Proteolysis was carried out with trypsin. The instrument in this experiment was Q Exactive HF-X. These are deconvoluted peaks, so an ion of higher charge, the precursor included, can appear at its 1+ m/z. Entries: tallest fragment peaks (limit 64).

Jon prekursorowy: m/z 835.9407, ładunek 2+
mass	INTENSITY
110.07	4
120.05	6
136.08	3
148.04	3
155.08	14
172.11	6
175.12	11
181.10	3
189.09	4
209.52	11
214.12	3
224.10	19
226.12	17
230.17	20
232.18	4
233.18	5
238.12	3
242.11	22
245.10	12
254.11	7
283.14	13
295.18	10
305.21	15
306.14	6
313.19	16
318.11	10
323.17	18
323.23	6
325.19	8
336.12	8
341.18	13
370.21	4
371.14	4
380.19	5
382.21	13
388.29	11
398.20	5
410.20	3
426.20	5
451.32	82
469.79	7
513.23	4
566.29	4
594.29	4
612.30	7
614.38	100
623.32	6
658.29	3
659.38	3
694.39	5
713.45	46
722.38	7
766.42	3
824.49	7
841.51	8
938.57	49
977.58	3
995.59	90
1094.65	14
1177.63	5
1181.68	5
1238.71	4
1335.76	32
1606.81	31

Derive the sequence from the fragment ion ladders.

The precursor ion (m/z 835.9407, charge 2+) has a neutral mass of 1669.867 Da.

The y-ion series, read from the C-terminus, with a start of 19.018 (water plus a proton):
y1 451.32: +432.30 = K(+304.21)
y2 614.38: +163.06 = Y
y3 713.45: +99.07 = V
y4 841.51: +128.06 = Q
y5 938.57: +97.06 = P
y6 995.59: +57.02 = G
y7 1094.65: +99.06 = V
y8 1181.68: +87.03 = S
y9 1238.71: +57.03 = G
y10 1335.76: +97.05 = P
Spacing between the final y ion and MH+: 335.11 = a stretch of undetermined residues

From a start of one proton (1.007), the b ions read from the N-terminal end:
b2 189.09: +188.08 = a gap, perhaps S + T
b3 336.12: +147.03 = M(+15.99)

So far the sequence reads <188.08>M[Oxidation]PGSVGPQVYK[TMTpro], with masses in place of the unread parts.

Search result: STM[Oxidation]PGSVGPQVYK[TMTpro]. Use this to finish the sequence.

The gap of 188.08 is ST, calculated 188.080.
Peptide mass: 1669.867 Da (calculated).

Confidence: 0.99
What each peak is: 136.08: imm Y, 155.08: internal PG, 189.09: b2, 224.10: internal PGS-H2O, 226.12: internal PQ, 242.11: internal PGS, 245.10: internal M[Oxidation]P, 283.14: internal GPQ, 305.21: whole tag, 318.11: b3-H2O, 325.19: internal PQV, 336.12: b3, 341.18: internal PGSV, 382.21: internal VGPQ, 398.20: internal PGSVG, 426.20: b5-CH4SO, 451.32: y1, 513.23: b6-CH4SO, 612.30: b7-CH4SO, 614.38: y2, 658.29: b7-H2O, 659.38: y10-H2O++, 713.45: y3, 824.49: y4-NH3, 841.51: y4, 938.57: y5, 995.59: y6, 1094.65: y7, 1181.68: y8, 1238.71: y9, 1335.76: y10